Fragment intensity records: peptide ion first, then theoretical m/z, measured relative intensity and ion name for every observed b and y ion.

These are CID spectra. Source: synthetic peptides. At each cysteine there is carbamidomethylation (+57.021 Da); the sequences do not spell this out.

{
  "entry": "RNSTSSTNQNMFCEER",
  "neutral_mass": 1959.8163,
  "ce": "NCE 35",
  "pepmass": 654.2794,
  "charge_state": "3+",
  "mz": [271.151,297.121,304.162,358.183,367.675,370.655,424.696,433.204,436.175,459.231,488.726,493.197,545.747,546.263,557.226,593.235,611.267,614.248,633.295,664.772,684.802,708.288,734.343,740.303,751.804,764.817,802.327,829.338,848.386,871.344,893.860,976.444,985.387,1090.487,1113.445,1221.528,1227.488],
  "intensity": [2,2,11,2,2,15,6,21,7,5,38,10,23,25,18,77,98,18,21,3,25,4,18,100,3,7,2,19,14,36,28,7,32,4,5,4,2],
  "label": ["b2","y4²⁺","y2","b3","b7²⁺","y5²⁺","b8²⁺","y3","y6²⁺","b4","b9²⁺","y7²⁺","b10²⁺","b5","y8²⁺","y4","b11²⁺","y9²⁺","b6","y10²⁺","b12²⁺","y11²⁺","b7","y5","y12²⁺","b13²⁺","y13²⁺","b14²⁺","b8","y6","b15²⁺","b9","y7","b10","y8","b11","y9"]
}

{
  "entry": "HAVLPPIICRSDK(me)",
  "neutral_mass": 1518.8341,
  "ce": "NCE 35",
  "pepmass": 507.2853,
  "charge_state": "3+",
  "mz": [161.128,182.097,209.103,211.132,259.658,260.148,276.155,308.172,340.163,363.187,364.726,396.705,421.256,453.247,501.284,501.774,518.309,519.289,550.300,579.334,606.842,615.361,622.850,656.376,679.319,680.364,691.895,728.445,792.403,841.529,1002.540,1099.593],
  "intensity": [8,2,32,1,4,2,5,14,2,1,12,3,62,2,33,17,9,4,74,2,56,3,3,98,2,35,100,17,4,1,3,4],
  "label": ["y1","y3²⁺","b2","b4²⁺","b5²⁺","y4²⁺","y2","b3","y5²⁺","y3","b7²⁺","y6²⁺","b4","y7²⁺","b9²⁺","y8²⁺","b5","y4","y9²⁺","b10²⁺","y10²⁺","b6","b11²⁺","y11²⁺","y5","b12²⁺","y12²⁺","b7","y6","b8","y8","y9"]
}

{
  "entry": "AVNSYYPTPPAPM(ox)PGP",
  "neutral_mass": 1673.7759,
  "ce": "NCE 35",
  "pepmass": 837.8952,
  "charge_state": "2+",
  "mz": [270.145,514.233,535.251,682.323,698.314,779.376,795.367,880.423,896.415,977.476,1140.539,1161.557,1405.646],
  "intensity": [6,7,4,5,37,100,2,5,50,77,14,10,15],
  "label": ["y3","y5","b5","y7","b6","y8","b7","y9","b8","y10","y11","b11","b13"]
}

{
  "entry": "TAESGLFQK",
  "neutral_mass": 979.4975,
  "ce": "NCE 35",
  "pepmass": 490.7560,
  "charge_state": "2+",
  "mz": [147.113,173.092,275.171,302.135,389.167,404.714,422.240,440.232,446.188,535.324,559.272,592.345,679.377,706.341,808.420,834.399,879.457],
  "intensity": [3,27,5,13,8,7,16,3,5,5,7,23,52,4,100,8,3],
  "label": ["y1","b2","y2","b3","b4","y7²⁺","y3","y8²⁺","b5","y4","b6","y5","y6","b7","y7","b8","y8"]
}

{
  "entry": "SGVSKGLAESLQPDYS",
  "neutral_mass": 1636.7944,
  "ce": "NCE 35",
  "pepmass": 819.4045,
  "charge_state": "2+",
  "mz": [269.113,459.256,481.193,579.312,609.251,629.362,685.352,697.844,700.399,722.336,747.378,766.883,809.368,829.441,916.473,938.410,1009.447,1029.557,1157.616,1179.553,1369.696],
  "intensity": [2,2,48,2,8,8,4,3,8,1,1,30,4,10,3,5,7,16,100,2,2],
  "label": ["y2","b5","y4","b12²⁺","y5","b7","b14²⁺","y13²⁺","b8","y6","y14²⁺","b15²⁺","y7","b9","b10","y8","y9","b11","b12","y11","b14"]
}

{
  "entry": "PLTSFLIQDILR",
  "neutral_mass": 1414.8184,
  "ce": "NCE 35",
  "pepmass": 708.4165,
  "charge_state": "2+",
  "mz": [211.144,288.203,312.192,379.232,399.224,401.287,435.774,509.308,516.314,546.292,552.824,603.348,644.373,659.376,659.890,757.457,772.460,870.541,900.519,1015.546,1017.609,1104.641,1128.630,1205.689,1241.714,1318.773],
  "intensity": [5,13,21,2,8,21,1,3,43,21,2,3,98,52,12,100,25,94,17,12,42,37,9,77,7,3],
  "label": ["b2","y2","b3","y6²⁺","b4","y3","y7²⁺","y8²⁺","y4","b5","y9²⁺","y10²⁺","y5","b6","y11²⁺","y6","b7","y7","b8","b9","y8","y9","b10","y10","b11","y11"]
}

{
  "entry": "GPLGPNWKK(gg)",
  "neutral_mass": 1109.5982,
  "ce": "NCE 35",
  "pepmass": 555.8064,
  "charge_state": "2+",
  "mz": [261.156,268.166,325.187,345.190,389.251,393.716,422.240,425.732,478.769,527.296,536.283,575.330,689.373,722.362,786.426,843.447,850.457,956.531],
  "intensity": [22,14,15,2,18,17,14,3,20,80,11,12,4,7,81,100,24,17],
  "label": ["y1","b3","b4","y4²⁺","y2","y5²⁺","b5","b8²⁺","y7²⁺","y8²⁺","b6","y3","y4","b7","y5","y6","b8","y7"]
}

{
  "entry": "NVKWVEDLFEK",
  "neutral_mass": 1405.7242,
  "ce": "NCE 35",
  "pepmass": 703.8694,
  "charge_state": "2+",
  "mz": [276.155,342.214,423.224,528.293,536.308,597.314,627.361,646.848,651.335,756.404,780.377,871.431,879.446,984.515,1065.525,1131.583,1260.626],
  "intensity": [2,15,7,18,13,2,9,14,11,5,21,7,29,6,100,5,5],
  "label": ["y2","b3","y3","b4","y4","y9²⁺","b5","y10²⁺","y5","b6","y6","b7","y7","b8","y8","b9","b10"]
}

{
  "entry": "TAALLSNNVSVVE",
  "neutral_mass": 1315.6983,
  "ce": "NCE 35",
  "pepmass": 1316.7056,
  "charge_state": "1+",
  "mz": [470.297,671.372,785.415,847.416,884.484,960.500,971.516,1070.584,1073.584,1144.621,1169.652],
  "intensity": [1,2,5,5,60,4,11,56,4,2,100],
  "label": ["b5","b7","b8","y8","b9","y9","b10","b11","y10","y11","b12"]
}

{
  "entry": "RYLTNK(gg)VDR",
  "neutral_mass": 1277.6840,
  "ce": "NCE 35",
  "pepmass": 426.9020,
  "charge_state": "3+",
  "mz": [175.119,290.146,316.180,320.172,373.201,389.214,433.256,445.746,495.280,534.303,552.793,561.799,631.352,648.346,745.395],
  "intensity": [7,20,16,3,7,100,10,19,4,10,4,1,5,9,4],
  "label": ["y1","y2","y4²⁺","b2","y5²⁺","y3","b3","b6²⁺","b7²⁺","b4","b8²⁺","y8²⁺","y4","b5","y5"]
}

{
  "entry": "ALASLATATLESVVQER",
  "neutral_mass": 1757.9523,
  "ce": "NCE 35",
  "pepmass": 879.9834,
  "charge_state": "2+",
  "mz": [304.162,343.198,432.220,456.282,480.261,527.319,531.289,628.366,630.357,652.346,699.404,708.888,717.389,752.404,787.923,800.451,846.432,913.535,959.516,1042.578,1060.563,1129.610,1131.600,1228.678,1232.648,1303.685,1327.747,1416.769,1455.805,1584.848],
  "intensity": [12,2,46,5,1,8,81,8,32,2,18,2,96,2,2,11,100,10,41,38,85,13,32,12,36,23,30,3,12,11],
  "label": ["y2","b4","y3","b5","y8²⁺","b6","y4","b7","y5","y12²⁺","b8","y13²⁺","y6","y14²⁺","y15²⁺","b9","y7","b10","y8","b11","y9","b12","y10","b13","y11","y12","b14","y13","b15","b16"]
}

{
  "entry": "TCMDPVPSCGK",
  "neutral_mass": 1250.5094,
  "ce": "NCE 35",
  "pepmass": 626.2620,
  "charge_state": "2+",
  "mz": [204.134,262.086,364.165,393.126,451.197,508.153,548.250,575.738,605.206,647.318,704.274,744.371,801.327,859.398,888.359,990.438,1048.390,1105.411],
  "intensity": [1,28,2,8,4,44,100,7,4,3,71,75,2,32,2,46,3,1],
  "label": ["y2","b2","y3","b3","y4","b4","y5","y10²⁺","b5","y6","b6","y7","b7","y8","b8","y9","b9","b10"]
}

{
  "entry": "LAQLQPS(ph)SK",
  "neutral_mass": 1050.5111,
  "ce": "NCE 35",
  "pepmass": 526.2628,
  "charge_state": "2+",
  "mz": [185.128,234.145,313.187,370.173,401.143,426.271,434.202,469.721,498.196,554.330,626.255,651.382,739.339,818.381,867.397,905.413,938.434],
  "intensity": [6,2,16,5,6,25,28,5,100,58,6,2,17,2,3,2,3],
  "label": ["b2","y2","b3","y6²⁺","y3","b4","y7²⁺","y8²⁺","y4","b5","y5","b6","y6","b7","y7","b8","y8"]
}

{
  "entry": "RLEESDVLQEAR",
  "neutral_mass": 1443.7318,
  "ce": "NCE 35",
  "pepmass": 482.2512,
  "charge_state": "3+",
  "mz": [175.119,246.156,252.132,308.674,358.208,365.672,375.199,399.235,415.206,415.722,459.238,471.748,503.257,528.278,535.777,600.299,615.310,616.341,635.817,644.823,715.410,730.337,829.405,830.437,942.489],
  "intensity": [4,13,10,38,11,5,35,2,42,14,2,100,97,4,18,27,3,43,9,3,3,34,60,24,7],
  "label": ["y1","y2","y4²⁺","y5²⁺","y6²⁺","b6²⁺","y3","b3","b7²⁺","y7²⁺","y8²⁺","b8²⁺","y4","b4","b9²⁺","b10²⁺","b5","y5","b11²⁺","y11²⁺","y6","b6","b7","y7","b8"]
}